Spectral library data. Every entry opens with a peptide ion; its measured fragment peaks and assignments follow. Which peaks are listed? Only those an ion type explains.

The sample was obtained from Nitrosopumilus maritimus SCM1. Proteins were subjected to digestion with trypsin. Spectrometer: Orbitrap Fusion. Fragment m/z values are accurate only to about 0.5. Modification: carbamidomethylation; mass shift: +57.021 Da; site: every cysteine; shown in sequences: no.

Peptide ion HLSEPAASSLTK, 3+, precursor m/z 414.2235
m/z 129.15, ab 81, id y1-18
m/z 147.16, ab 116, id y1
m/z 223.24, ab 150, id a2
m/z 230.19, ab 70, id y2-18
m/z 248.23, ab 255, id y2
m/z 251.19, ab 389, id b2
m/z 320.24, ab 95, id b3-18
m/z 338.25, ab 97, id b3
m/z 343.23, ab 22, id y3-18
m/z 361.32, ab 78, id y3
m/z 362.26, ab 19, id y3 M+1
m/z 387.80, ab 40, id y8^2
m/z 430.33, ab 22, id y4-18
m/z 448.32, ab 133, id y4
m/z 449.23, ab 264, id b4-18
m/z 467.31, ab 1000, id b4
m/z 468.26, ab 248, id b4 M+1
m/z 517.36, ab 43, id y5-18
m/z 535.34, ab 305, id y5
m/z 536.31, ab 94, id y5 M+1
m/z 606.41, ab 388, id y6
m/z 607.37, ab 163, id y6 M+1
m/z 635.31, ab 123, id b6
m/z 636.32, ab 42, id b6 M+1
m/z 677.43, ab 127, id y7
m/z 678.42, ab 55, id y7 M+1
m/z 774.46, ab 21, id y8
Est. probability: 0.99

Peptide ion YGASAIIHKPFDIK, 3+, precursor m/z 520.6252
m/z 129.14, ab 228, id y1-18
m/z 136.15, ab 706, id Imm-Y
m/z 147.13, ab 218, id y1
m/z 193.19, ab 65, id a2
m/z 221.17, ab 186, id b2
m/z 242.20, ab 64, id y2-18
m/z 260.28, ab 288, id y2
m/z 274.25, ab 158, id b3-18
m/z 499.39, ab 49, id y8^2
m/z 545.36, ab 51, id b6-18
m/z 593.39, ab 81, id b11^2
m/z 619.39, ab 140, id y5
m/z 634.97, ab 104, id y11^2
m/z 661.40, ab 1000, id y12-18^2
m/z 670.44, ab 128, id y12^2
m/z 698.96, ab 361, id y13^2
m/z 747.44, ab 96, id y6
m/z 748.46, ab 56, id y6 M+1
m/z 884.54, ab 142, id y7
m/z 885.59, ab 73, id y7 M+1
m/z 997.65, ab 102, id y8
Est. probability: 0.99

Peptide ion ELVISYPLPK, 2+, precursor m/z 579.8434
m/z 129.05, ab 437, id y1-18
m/z 136.13, ab 240, id Imm-Y
m/z 147.12, ab 189, id y1
m/z 215.15, ab 670, id a2
m/z 225.12, ab 163, id b2-18
m/z 243.16, ab 658, id b2
m/z 244.16, ab 718, id y2
m/z 342.23, ab 205, id b3
m/z 454.30, ab 585, id y4
m/z 455.32, ab 134, id b4
m/z 542.28, ab 122, id b5
m/z 617.35, ab 667, id y5
m/z 704.49, ab 1000, id y6
m/z 817.57, ab 995, id y7
m/z 818.51, ab 368, id y7 M+1
m/z 916.57, ab 524, id y8
m/z 917.58, ab 350, id y8 M+1
Est. probability: 0.99

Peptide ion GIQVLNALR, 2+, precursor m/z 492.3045
m/z 143.17, ab 852, id a2
m/z 158.16, ab 24, id y1-17
m/z 171.15, ab 283, id b2
m/z 175.19, ab 185, id y1
m/z 288.26, ab 74, id y2
m/z 299.25, ab 469, id b3
m/z 342.29, ab 21, id y3-17
m/z 359.32, ab 152, id y3
m/z 360.31, ab 29, id y3 M+1
m/z 370.31, ab 34, id a4
m/z 398.28, ab 636, id b4
m/z 456.31, ab 81, id y4-17
m/z 457.25, ab 19, id y4-17 M+1
m/z 473.33, ab 515, id y4
m/z 474.37, ab 144, id y4 M+1
m/z 569.40, ab 64, id y5-17
m/z 570.33, ab 23, id y5-17 M+1
m/z 586.42, ab 1000, id y5
m/z 587.44, ab 317, id y5 M+1
m/z 597.44, ab 41, id a6
m/z 685.56, ab 937, id y6
m/z 686.50, ab 380, id y6 M+1
m/z 796.56, ab 204, id y7-17
m/z 797.51, ab 83, id y7-17 M+1
m/z 813.59, ab 679, id y7
m/z 814.55, ab 329, id y7 M+1
Est. probability: 0.99